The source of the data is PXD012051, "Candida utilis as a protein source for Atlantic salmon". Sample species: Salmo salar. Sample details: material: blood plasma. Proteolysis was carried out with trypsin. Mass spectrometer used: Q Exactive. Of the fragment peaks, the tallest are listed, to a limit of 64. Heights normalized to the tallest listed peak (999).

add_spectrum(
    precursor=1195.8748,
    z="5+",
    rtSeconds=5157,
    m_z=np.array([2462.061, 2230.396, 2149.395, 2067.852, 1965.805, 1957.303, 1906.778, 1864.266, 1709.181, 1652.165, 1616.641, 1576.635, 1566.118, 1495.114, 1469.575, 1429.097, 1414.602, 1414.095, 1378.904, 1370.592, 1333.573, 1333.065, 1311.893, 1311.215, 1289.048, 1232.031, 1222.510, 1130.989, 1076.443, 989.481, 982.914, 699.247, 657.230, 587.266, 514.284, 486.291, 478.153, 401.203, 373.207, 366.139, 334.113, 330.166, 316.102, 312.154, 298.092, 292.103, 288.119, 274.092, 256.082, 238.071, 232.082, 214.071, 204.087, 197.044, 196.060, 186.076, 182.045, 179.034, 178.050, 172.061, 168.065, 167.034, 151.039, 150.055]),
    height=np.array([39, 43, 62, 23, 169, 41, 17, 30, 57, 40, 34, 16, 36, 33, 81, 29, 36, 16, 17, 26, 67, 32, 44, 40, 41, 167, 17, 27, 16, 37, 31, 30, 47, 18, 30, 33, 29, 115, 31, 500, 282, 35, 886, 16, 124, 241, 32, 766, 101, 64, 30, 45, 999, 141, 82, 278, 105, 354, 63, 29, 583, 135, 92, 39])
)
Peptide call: no peptide assigned
Neutral mass: 5974.338 Da